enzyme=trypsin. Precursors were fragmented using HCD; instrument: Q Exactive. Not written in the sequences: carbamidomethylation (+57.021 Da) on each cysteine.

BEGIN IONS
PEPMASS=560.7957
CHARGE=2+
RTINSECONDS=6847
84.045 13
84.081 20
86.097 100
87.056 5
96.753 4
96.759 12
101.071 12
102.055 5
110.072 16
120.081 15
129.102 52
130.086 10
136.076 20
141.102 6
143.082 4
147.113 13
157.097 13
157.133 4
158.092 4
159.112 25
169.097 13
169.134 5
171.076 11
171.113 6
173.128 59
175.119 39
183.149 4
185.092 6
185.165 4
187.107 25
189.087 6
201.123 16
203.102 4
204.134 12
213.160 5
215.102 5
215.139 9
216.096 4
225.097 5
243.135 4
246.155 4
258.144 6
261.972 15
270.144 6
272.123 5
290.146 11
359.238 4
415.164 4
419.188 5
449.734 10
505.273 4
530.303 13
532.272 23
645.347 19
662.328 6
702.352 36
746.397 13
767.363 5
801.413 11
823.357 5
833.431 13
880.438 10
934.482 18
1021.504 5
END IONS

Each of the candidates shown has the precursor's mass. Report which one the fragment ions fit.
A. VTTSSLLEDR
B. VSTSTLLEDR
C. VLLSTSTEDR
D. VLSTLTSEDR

Selected: B, VSTSTLLEDR. Count of matched b and y ions: 7 for A, 10 for B, 5 for C and 5 for D.

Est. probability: 0.99
Fragment ions: [(84.05, "imm. E-H2O"), (86.10, "imm. L/I"), (102.06, "imm. E"), (158.09, "y1-NH3"), (159.11, "a2"), (169.10, "b2-H2O"), (175.12, "y1"), (187.11, "b2"), (270.14, "b3-H2O"), (290.15, "y2"), (419.19, "y3"), (532.27, "y4"), (645.35, "y5"), (746.40, "y6"), (833.43, "y7"), (934.48, "y8"), (1021.50, "y9")]
Another precursor seems to contribute: VDGVSHTAIVGDGNIAR [z=3] - b2 215.10, y2 246.16, b3 272.12, y3 359.24, y5 530.30, y7 702.35, b8 767.36